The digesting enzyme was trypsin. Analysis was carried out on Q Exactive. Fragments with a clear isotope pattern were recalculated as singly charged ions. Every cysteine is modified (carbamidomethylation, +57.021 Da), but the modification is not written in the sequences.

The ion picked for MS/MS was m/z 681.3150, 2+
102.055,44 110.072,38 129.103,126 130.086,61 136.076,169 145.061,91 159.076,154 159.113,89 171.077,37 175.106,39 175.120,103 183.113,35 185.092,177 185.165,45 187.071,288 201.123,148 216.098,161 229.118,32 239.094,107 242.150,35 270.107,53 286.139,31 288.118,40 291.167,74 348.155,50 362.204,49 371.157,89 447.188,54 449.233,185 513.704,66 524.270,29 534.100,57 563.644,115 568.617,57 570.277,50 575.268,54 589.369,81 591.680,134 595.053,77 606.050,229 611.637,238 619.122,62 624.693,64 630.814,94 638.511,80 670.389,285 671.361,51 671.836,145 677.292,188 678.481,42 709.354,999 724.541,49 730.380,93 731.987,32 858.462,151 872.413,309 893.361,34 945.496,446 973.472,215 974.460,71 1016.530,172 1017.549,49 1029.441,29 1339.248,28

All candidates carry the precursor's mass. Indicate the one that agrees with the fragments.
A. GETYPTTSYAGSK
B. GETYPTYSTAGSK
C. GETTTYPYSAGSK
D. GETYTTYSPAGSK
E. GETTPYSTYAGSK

Answer C: GETTTYPYSAGSK.

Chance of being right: 99%
Matched peaks:
| m/z | ion |
|---|---|
| 102.06 | immonium E |
| 129.10 | y1-H2O |
| 130.09 | y1-NH3 |
| 136.08 | immonium Y |
| 159.08 | a2 |
| 187.07 | b2 |
| 216.10 | internal SAG |
| 270.11 | b3-H2O |
| 288.12 | b3 |
| 291.17 | y3 |
| 348.16 | internal PYS |
| 362.20 | y4 |
| 371.16 | b4-H2O |
| 449.23 | y5 |
| 709.35 | y7 |
| 872.41 | y8 |
| 973.47 | y9 |